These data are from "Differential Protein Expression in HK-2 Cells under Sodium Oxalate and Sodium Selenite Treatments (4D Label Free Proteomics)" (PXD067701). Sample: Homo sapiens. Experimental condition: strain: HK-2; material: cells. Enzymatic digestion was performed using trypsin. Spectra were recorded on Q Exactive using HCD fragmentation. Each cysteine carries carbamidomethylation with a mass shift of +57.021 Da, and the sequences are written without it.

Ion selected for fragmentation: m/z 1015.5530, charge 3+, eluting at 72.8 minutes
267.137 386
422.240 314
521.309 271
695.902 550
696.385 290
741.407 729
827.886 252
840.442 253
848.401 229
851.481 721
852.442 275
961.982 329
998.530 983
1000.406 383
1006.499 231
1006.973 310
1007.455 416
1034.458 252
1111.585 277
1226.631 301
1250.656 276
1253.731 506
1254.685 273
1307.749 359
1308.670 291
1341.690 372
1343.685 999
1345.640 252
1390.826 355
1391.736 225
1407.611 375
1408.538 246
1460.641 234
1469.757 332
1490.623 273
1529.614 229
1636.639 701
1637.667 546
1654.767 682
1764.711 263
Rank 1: RKPDGTTTLGLLHPVDPIVGEPGYCPVR [tentative]
Measured neutral mass: 3043.637 Da
Peak identities:
267.137 386 unassigned
422.240 314 unassigned
521.309 271 unassigned
695.902 550 b13^2
696.385 290 unassigned
741.407 729 unassigned
827.886 252 unassigned
840.442 253 b8-NH3
848.401 229 y7
851.481 721 b16^2
852.442 275 unassigned
961.982 329 unassigned
998.530 983 unassigned
1000.406 383 unassigned
1006.499 231 unassigned
1006.973 310 unassigned
1007.455 416 unassigned
1034.458 252 y9
1111.585 277 unassigned
1226.631 301 unassigned
1250.656 276 unassigned
1253.731 506 b12
1254.685 273 unassigned
1307.749 359 unassigned
1308.670 291 unassigned
1341.690 372 unassigned
1343.685 999 y12
1345.640 252 unassigned
1390.826 355 unassigned
1391.736 225 unassigned
1407.611 375 unassigned
1408.538 246 unassigned
1460.641 234 unassigned
1469.757 332 unassigned
1490.623 273 unassigned
1529.614 229 unassigned
1636.639 701 unassigned
1637.667 546 unassigned
1654.767 682 unassigned
1764.711 263 unassigned